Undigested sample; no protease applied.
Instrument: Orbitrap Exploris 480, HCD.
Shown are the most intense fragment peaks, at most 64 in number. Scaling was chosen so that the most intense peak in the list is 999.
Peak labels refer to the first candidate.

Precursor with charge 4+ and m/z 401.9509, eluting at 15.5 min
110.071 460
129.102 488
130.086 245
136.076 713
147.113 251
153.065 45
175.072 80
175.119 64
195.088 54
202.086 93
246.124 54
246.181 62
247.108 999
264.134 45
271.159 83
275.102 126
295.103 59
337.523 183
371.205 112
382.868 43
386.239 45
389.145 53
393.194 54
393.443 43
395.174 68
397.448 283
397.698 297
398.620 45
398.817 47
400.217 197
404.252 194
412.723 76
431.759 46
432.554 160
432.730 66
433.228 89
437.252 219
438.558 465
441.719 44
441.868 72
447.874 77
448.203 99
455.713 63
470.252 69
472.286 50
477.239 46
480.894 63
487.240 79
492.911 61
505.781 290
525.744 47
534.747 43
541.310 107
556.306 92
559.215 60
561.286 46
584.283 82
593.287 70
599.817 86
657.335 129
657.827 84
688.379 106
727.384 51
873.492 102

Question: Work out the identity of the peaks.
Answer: 147.113 y1+ +K, 246.181 y2+ +V, 404.252 y4+ +GT, 541.310 y5+ +H, 271.159 y5++, 688.379 y6+ +F, 873.492 y8+ +GK, 437.252 y8++, 505.781 y9++ +H, 337.523 y9+++, 556.306 y10++ +T, 371.205 y10+++, 599.817 y11++ +S, 400.217 y11+++, 657.335 y12++ +D, 438.558 y12+++, 492.911 y13+++ +Y, 129.102 y1-H2O+, 130.086 y1-NH3+, 386.239 y4-H2O+, 275.102 b2-NH3+, 389.145 b3-H2O+, 264.134 a2+, 397.448 p-H2O++++, 397.698 p-NH3++++, 195.088 int HG, 470.252 int HGKF, 110.071 immonium H, 136.076 immonium Y

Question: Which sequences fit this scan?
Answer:
- QYDSTHGKFHGTVK | almost certain